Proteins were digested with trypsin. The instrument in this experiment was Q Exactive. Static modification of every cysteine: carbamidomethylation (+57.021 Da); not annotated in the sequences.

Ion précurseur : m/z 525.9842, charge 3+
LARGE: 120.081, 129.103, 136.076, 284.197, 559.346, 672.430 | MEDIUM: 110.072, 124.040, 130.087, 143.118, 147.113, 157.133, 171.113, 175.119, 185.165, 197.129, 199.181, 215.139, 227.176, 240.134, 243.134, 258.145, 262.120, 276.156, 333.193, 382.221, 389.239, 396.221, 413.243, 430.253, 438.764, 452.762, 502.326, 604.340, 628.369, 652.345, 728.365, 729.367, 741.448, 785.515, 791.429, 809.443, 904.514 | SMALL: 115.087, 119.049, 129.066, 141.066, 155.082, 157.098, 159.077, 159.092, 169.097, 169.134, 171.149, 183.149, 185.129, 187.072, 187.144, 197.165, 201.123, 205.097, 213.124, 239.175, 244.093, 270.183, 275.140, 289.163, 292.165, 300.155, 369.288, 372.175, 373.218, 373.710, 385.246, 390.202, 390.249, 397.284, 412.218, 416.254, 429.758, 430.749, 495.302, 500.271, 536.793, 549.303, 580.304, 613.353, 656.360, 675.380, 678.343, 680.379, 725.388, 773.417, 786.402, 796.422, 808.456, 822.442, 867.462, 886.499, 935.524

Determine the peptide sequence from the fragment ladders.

The precursor ion (m/z 525.9842, charge 3+) has a neutral mass of 1574.931 Da.

y fragments, read from the C-terminus, starting with one water and one proton (19.018):
y1 147.113: +128.095 = K
y2 276.156: +129.043 = E
y3 389.239: +113.083 = L/I
y4 502.326: +113.087 = L/I
y5 559.346: +57.020 = G
y6 672.430: +113.084 = L/I
y7 785.515: +113.085 = L/I
Final y -> MH+: 790.42 = residues left unassigned

b ladder from the N-terminus, baseline proton = 1.007:
b2 292.165: +291.158 = a gap that could be K + Y
b4 549.303: +257.138 = a gap that could be E + K, or R + T
b5 678.343: +129.040 = E
b6 791.429: +113.086 = L/I
b7 904.514: +113.085 = L/I

Combined: [291.158][257.138]ELLLGLLEK. These steps give only the mass of each gap. Each L may be isoleucine.

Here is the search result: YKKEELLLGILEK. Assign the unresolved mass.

291.158 Da is YK, whose residues add up to 291.158.
257.138 Da is KE, whose residues add up to 257.138.
Peptide mass: 1574.928 Da (calculated).

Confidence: firm
Explained peaks:
147.113,y1
276.156,y2
389.239,y3
502.326,y4
559.346,y5
672.430,y6
785.515,y7
292.165,b2
549.303,b4
678.343,b5
791.429,b6
396.221,b6^2
904.514,b7
452.762,b7^2
129.103,y1-H2O
130.087,y1-NH3
258.145,y2-H2O
275.140,b2-NH3
773.417,b6-H2O
886.499,b7-H2O
284.197,internal LLG
372.175,internal EEL
397.284,internal LLLG
413.243,internal GILE
500.271,internal KEEL
136.076,immonium Y